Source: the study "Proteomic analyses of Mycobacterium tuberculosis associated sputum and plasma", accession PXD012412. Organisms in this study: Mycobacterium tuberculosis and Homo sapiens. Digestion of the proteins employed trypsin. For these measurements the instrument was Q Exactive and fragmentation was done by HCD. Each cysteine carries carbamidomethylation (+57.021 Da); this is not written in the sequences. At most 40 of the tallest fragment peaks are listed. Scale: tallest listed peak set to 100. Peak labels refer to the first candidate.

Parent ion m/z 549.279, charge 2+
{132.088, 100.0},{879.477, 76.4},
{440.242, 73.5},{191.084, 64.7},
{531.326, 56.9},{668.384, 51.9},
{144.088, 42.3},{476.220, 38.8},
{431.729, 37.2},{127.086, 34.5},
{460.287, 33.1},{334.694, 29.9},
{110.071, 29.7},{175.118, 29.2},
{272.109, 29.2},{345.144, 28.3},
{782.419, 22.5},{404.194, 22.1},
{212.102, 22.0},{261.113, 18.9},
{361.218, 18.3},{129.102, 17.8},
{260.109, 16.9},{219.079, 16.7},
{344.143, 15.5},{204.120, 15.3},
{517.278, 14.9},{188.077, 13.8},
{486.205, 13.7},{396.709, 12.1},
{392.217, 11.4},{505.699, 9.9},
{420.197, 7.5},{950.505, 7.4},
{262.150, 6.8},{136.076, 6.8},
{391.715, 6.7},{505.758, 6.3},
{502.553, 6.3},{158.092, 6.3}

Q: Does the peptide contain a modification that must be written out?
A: Yes. To be listed: oxidation on M1.

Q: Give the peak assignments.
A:
mz,ion
175.118,y1 +R
262.150,y2 +S
361.218,y3 +V
460.287,y4 +V
531.326,y5 +A
668.384,y6 +H
334.694,y6++
782.419,y7 +N
391.715,y7++
879.477,y8 +P
440.242,y8++
950.505,y9 +A
219.079,b2 +M(ox)A
158.092,y1-NH3
431.729,y8-NH3++
191.084,a2
517.278,precursor-CH4SO++
212.102,internal PN
420.197,internal APNH
110.071,imm(H)

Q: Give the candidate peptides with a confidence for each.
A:
1. M(ox)APNHAVVSR - 0.99

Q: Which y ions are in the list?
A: y1, y2, y3, y4, y5, y6, y7, y8 and y9.

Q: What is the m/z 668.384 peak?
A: m/z: 668.384 | Ion: y6 | Description: the last 6 residues (HAVVSR), charge 1+

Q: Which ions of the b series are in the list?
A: b2.

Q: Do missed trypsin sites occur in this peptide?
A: Count: 0.